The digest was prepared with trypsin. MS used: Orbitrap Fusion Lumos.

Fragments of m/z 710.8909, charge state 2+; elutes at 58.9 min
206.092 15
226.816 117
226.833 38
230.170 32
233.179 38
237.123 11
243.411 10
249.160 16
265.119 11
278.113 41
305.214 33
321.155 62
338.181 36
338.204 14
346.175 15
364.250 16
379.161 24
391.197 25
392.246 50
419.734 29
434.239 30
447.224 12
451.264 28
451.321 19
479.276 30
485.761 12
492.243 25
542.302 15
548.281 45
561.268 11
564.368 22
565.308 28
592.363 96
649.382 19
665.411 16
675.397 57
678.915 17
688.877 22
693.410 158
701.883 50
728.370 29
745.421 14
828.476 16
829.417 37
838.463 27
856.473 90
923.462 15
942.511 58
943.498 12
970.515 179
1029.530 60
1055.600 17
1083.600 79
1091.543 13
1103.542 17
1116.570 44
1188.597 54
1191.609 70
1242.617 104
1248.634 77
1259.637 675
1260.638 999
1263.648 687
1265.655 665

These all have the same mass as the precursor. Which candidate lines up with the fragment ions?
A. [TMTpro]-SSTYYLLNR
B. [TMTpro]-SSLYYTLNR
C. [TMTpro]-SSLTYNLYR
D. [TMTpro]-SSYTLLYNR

C = [TMTpro]-SSLTYNLYR.

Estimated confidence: firm, 99%
Identified fragments: 305.214 is cleaved tag, 321.155 is y2-NH3, 338.181 is y2, 364.250 is a1, 379.161 is int(TYN), 391.197 is int(YNL), 392.246 is b1, 434.239 is y3-NH3, 451.264 is y3, 479.276 is b2, 492.243 is int(LTYN), 548.281 is y4-NH3, 564.368 is a3, 565.308 is y4, 592.363 is b3, 665.411 is a4, 675.397 is b4-H2O, 693.410 is b4, 701.883 is prec-H2O++, 728.370 is y5, 828.476 is a5, 829.417 is y6, 838.463 is b5-H2O, 856.473 is b5, 942.511 is y7, 970.515 is b6, 1029.530 is y8, 1055.600 is a7, 1083.600 is b7